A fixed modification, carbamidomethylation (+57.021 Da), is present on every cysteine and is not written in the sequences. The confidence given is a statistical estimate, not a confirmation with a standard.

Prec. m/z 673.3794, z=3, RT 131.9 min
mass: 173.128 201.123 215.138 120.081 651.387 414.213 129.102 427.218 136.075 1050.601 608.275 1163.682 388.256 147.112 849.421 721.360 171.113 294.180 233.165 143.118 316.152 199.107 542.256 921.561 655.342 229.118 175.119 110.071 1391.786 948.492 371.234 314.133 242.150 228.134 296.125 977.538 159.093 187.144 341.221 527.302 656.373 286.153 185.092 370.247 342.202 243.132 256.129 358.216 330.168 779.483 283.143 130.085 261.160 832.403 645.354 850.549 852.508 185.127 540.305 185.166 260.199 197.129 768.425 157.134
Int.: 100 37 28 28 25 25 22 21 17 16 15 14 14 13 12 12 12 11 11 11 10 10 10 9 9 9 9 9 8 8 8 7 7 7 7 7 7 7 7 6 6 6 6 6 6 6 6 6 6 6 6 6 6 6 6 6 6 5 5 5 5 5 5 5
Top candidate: SLDPTLDILEAAKPFLFK (prob. 99%)
PTMs: none
Calculated monoisotopic mass: 2017.1136 Da
Precursor error: +1.4 ppm
Bond coverage: 10 of 17
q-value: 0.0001
Observed mass: 2017.116 Da
Residues the ladder does not order: S1-L2, P4-L6, D7-I8, P14-L16
Explained peaks:
- 173.128: a(2)
- 201.123: b(2)
- 120.081: immonium F
- 651.387: y(5)
- 129.102: y(1)-H2O
- 427.218: int(LDPT)
- 1050.601: y(9)
- 1163.682: y(10)
- 147.112: y(1)
- 294.180: y(2)
- 316.152: b(3)
- 921.561: y(8)
- 1391.786: y(12)
- 314.133: int(DPT)
- 296.125: int(DPT-H2O)
- 342.202: int(LDI)
- 330.168: int(TLD)
- 779.483: y(6)
- 130.085: y(1)-NH3
- 540.305: int(PTLDI)

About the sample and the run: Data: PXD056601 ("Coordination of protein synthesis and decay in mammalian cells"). Organism(s): Mus musculus. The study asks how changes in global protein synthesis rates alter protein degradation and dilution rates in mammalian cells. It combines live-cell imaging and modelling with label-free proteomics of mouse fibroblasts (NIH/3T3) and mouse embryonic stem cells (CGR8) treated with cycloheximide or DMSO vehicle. The sample was digested using trypsin. The peptide ions were fragmented by HCD; the mass spectrometer was Orbitrap Exploris 480.